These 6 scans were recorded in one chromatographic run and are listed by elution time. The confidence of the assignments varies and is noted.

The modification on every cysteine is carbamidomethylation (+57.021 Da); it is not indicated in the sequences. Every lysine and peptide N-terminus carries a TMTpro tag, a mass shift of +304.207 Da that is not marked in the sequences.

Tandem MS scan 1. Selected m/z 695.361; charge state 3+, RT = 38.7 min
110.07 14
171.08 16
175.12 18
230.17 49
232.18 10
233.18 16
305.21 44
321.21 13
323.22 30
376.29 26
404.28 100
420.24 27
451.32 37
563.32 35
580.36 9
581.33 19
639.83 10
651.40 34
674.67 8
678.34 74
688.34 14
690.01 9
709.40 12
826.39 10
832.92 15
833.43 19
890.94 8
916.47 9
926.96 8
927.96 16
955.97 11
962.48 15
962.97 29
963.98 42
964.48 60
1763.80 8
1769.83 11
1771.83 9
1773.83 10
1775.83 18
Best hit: DLQARDEQN[+0.9840]EEK
Confidence: possible, 40%
Next best: DLQARDEQ[+0.9840]NEEK - unlikely, 10%; DLQ[+0.9840]ARDEQNEEK - unlikely, 10%
Positional isomers that this scan does not fully resolve.
Ions assigned under the best match:
110.07 14 n/a
171.08 16 n/a
175.12 18 n/a
230.17 49 n/a
232.18 10 n/a
233.18 16 n/a
305.21 44 cleaved tag
321.21 13 n/a
323.22 30 n/a
376.29 26 n/a
404.28 100 n/a
420.24 27 b1
451.32 37 y1
563.32 35 n/a
580.36 9 y2
581.33 19 n/a
639.83 10 n/a
651.40 34 n/a
674.67 8 n/a
678.34 74 n/a
688.34 14 b9++
690.01 9 n/a
709.40 12 y3
826.39 10 n/a
832.92 15 y11++
833.43 19 y11++ isotope
890.94 8 n/a
916.47 9 n/a
926.96 8 n/a
927.96 16 n/a
955.97 11 n/a
962.48 15 n/a
962.97 29 n/a
963.98 42 n/a
964.48 60 n/a
1763.80 8 n/a
1769.83 11 n/a
1771.83 9 n/a
1773.83 10 n/a
1775.83 18 n/a

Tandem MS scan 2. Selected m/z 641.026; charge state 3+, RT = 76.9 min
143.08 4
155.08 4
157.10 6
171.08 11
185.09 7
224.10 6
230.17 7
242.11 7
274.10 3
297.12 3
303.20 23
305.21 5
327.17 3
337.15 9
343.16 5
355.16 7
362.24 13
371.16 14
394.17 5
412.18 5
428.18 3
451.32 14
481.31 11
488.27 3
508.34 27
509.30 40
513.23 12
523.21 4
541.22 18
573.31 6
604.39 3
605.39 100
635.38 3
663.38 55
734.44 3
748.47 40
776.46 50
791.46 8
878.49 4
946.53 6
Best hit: GFPGLP[+15.9949]GPSGEPGK
Confidence: likely, 75%
Ions assigned:
143.08 4 int P[+15.9949]G-CO
155.08 4 int PG
157.10 6 int PS-CO
171.08 11 int P[+15.9949]G
185.09 7 int PS
224.10 6 int GPS-H2O
230.17 7 n/a
242.11 7 int GPS
274.10 3 int SGE
297.12 3 n/a
303.20 23 y3++
305.21 5 cleaved tag
327.17 3 n/a
337.15 9 n/a
343.16 5 n/a
355.16 7 int P[+15.9949]GPS
362.24 13 b1
371.16 14 int PSGE
394.17 5 n/a
412.18 5 int P[+15.9949]GPSG
428.18 3 n/a
451.32 14 y1
481.31 11 a2
488.27 3 y7++
508.34 27 y2
509.30 40 b2
513.23 12 n/a
523.21 4 n/a
541.22 18 int P[+15.9949]GPSGE
573.31 6 y9++
604.39 3 n/a
605.39 100 y3
635.38 3 a4
663.38 55 b4
734.44 3 y4
748.47 40 a5
776.46 50 b5
791.46 8 y5
878.49 4 y6
946.53 6 b7

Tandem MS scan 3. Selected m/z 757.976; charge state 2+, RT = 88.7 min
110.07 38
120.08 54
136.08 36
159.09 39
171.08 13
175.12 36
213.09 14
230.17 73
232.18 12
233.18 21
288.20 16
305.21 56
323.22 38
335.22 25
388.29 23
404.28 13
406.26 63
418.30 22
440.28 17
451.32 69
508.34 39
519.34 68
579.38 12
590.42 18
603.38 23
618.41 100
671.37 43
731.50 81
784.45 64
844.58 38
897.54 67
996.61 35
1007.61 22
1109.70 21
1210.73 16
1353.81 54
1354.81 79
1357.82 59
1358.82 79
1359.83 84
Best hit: TLVLLM[+31.9898]GK
Confidence: probable, 90%
Backbone bonds with an ion: 7 of 7
Ions assigned:
110.07 38 n/a
120.08 54 n/a
136.08 36 n/a
159.09 39 n/a
171.08 13 n/a
175.12 36 n/a
213.09 14 n/a
230.17 73 n/a
232.18 12 n/a
233.18 21 n/a
288.20 16 n/a
305.21 56 cleaved tag
323.22 38 n/a
335.22 25 n/a
388.29 23 n/a
404.28 13 n/a
406.26 63 b1
418.30 22 n/a
440.28 17 n/a
451.32 69 y1
508.34 39 y2
519.34 68 b2
579.38 12 n/a
590.42 18 a3
603.38 23 n/a
618.41 100 b3
671.37 43 y3
731.50 81 b4
784.45 64 y4
844.58 38 b5
897.54 67 y5
996.61 35 y6
1007.61 22 b6
1109.70 21 y7
1210.73 16 n/a
1353.81 54 n/a
1354.81 79 n/a
1357.82 59 n/a
1358.82 79 n/a
1359.83 84 n/a

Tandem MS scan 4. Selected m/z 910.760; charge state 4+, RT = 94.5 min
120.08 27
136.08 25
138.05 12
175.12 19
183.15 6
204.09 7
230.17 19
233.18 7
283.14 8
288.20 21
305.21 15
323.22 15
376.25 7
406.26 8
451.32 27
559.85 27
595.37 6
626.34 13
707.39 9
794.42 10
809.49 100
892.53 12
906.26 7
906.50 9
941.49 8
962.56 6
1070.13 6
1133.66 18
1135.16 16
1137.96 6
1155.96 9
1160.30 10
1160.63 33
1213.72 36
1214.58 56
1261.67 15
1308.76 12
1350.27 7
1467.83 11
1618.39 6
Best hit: TATESFASDPILYRPVAVALDTKGPE[+14.0157]IR
Confidence: unlikely, 35%
Ions assigned:
120.08 27 F immonium
136.08 25 Y immonium
138.05 12 n/a
175.12 19 y1
183.15 6 n/a
204.09 7 n/a
230.17 19 n/a
233.18 7 n/a
283.14 8 n/a
288.20 21 y2
305.21 15 cleaved tag
323.22 15 n/a
376.25 7 n/a
406.26 8 b1
451.32 27 n/a
559.85 27 y7++
595.37 6 n/a
626.34 13 n/a
707.39 9 b4
794.42 10 b5
809.49 100 y19+++
892.53 12 y14++
906.26 7 precursor-H2O++++
906.50 9 precursor-NH3++++
941.49 8 b6
962.56 6 n/a
1070.13 6 n/a
1133.66 18 n/a
1135.16 16 n/a
1137.96 6 n/a
1155.96 9 b27+++
1160.30 10 n/a
1160.63 33 n/a
1213.72 36 y19++
1214.58 56 b9
1261.67 15 b21++
1308.76 12 n/a
1350.27 7 y22++
1467.83 11 n/a
1618.39 6 n/a

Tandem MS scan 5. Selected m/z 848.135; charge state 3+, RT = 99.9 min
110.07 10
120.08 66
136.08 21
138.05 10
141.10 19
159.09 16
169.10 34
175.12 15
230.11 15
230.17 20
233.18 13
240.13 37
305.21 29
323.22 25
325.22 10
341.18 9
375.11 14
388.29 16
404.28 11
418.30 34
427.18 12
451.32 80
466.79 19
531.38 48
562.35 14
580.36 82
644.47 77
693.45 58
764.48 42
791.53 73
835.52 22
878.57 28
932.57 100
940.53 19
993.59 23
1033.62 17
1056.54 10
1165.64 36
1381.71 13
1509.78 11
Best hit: LLLFSDGN[+0.9840]SQ[+0.9840]GATPAAIEK
Confidence: probable, 95%
Backbone bonds with an ion: 15 of 18
Ions assigned:
110.07 10 n/a
120.08 66 F immonium
136.08 21 n/a
138.05 10 n/a
141.10 19 int PA-CO
159.09 16 n/a
169.10 34 int PA
175.12 15 n/a
230.11 15 int GAT
230.17 20 n/a
233.18 13 n/a
240.13 37 int PAA
305.21 29 cleaved tag
323.22 25 n/a
325.22 10 n/a
341.18 9 int ATPA
375.11 14 int SDGN[+0.9840]
388.29 16 n/a
404.28 11 n/a
418.30 34 b1
427.18 12 n/a
451.32 80 y1
466.79 19 y6++
531.38 48 b2
562.35 14 y2-H2O
580.36 82 y2
644.47 77 b3
693.45 58 y3
764.48 42 y4
791.53 73 b4
835.52 22 y5
878.57 28 b5
932.57 100 y6
940.53 19 n/a
993.59 23 b6
1033.62 17 y7
1056.54 10 n/a
1165.64 36 b8
1381.71 13 b10
1509.78 11 b12

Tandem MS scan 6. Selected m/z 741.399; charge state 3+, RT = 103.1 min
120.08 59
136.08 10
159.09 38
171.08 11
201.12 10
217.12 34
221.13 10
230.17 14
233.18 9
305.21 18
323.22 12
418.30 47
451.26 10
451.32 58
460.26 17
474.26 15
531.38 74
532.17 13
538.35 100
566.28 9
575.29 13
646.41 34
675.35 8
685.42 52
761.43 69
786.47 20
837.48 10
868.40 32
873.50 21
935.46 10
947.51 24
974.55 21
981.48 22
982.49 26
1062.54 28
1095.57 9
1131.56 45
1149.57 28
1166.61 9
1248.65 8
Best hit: LLDN[+0.9840]WDSVTSTFSK
Confidence: confident, 99%
Backbone bonds with an ion: 13 of 13
Ions assigned:
120.08 59 F immonium
136.08 10 n/a
159.09 38 W immonium
171.08 11 n/a
201.12 10 int VT
217.12 34 n/a
221.13 10 n/a
230.17 14 n/a
233.18 9 n/a
305.21 18 cleaved tag
323.22 12 n/a
418.30 47 b1
451.26 10 n/a
451.32 58 y1
460.26 17 n/a
474.26 15 n/a
531.38 74 b2
532.17 13 int DN[+0.9840]WD
538.35 100 y2
566.28 9 n/a
575.29 13 n/a
646.41 34 b3
675.35 8 n/a
685.42 52 y3
761.43 69 b4
786.47 20 y4
837.48 10 n/a
868.40 32 n/a
873.50 21 y5
935.46 10 n/a
947.51 24 b5
974.55 21 y6
981.48 22 n/a
982.49 26 n/a
1062.54 28 b6
1095.57 9 n/a
1131.56 45 b7-H2O
1149.57 28 b7
1166.61 9 n/a
1248.65 8 b8

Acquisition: Organism: Homo sapiens. For digestion, trypsin was used. The peptide ions were fragmented by HCD; the mass spectrometer was Orbitrap Exploris 480.